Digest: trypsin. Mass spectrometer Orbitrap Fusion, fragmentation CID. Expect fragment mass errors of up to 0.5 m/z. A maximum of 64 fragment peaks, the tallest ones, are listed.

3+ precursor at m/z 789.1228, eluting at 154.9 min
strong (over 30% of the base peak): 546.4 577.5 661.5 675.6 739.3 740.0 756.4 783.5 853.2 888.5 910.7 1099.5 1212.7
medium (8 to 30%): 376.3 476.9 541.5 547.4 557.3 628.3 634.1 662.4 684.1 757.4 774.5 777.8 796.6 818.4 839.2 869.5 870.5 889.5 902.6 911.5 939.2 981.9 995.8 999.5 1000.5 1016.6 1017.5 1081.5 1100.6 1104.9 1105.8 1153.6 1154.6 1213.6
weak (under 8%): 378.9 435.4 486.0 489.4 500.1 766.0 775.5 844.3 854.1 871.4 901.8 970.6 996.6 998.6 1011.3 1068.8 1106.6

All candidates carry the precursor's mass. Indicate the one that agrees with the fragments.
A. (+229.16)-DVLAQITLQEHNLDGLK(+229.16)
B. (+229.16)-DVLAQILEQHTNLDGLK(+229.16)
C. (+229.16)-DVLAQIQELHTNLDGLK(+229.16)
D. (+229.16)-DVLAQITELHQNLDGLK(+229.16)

The answer is D.

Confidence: 99%
Annotation: {"y1": 376.3, "y2": 489.4, "b8-H2O(2+)": 541.5, "y3": 546.4, "y3 iso1": 547.4, "b3": 557.3, "y8(2+)": 577.5, "b4": 628.3, "y9(2+)": 634.1, "y4": 661.5, "y4 iso1": 662.4, "b10(2+)": 675.6, "b11(2+)": 739.3, "b5": 756.4, "y5": 774.5, "y5 iso1": 775.5, "b12(2+) or y12-H2O(2+)": 796.6, "b13(2+)": 853.2, "b6 or y13(2+)": 869.5, "y6": 888.5, "y6 iso1": 889.5, "b14(2+)": 910.7, "b15(2+)": 939.2, "b7": 970.6, "b16(2+)": 995.8, "y7-H2O": 998.6, "y7-NH3": 999.5, "y7-NH3 iso1": 1000.5, "y16(2+)": 1011.3, "y7": 1016.6, "y7 iso1": 1017.5, "b8-H2O": 1081.5, "b8": 1099.5, "b8 iso1": 1100.6, "y8": 1153.6, "y8 iso1": 1154.6, "b9": 1212.7, "b9 iso1": 1213.6}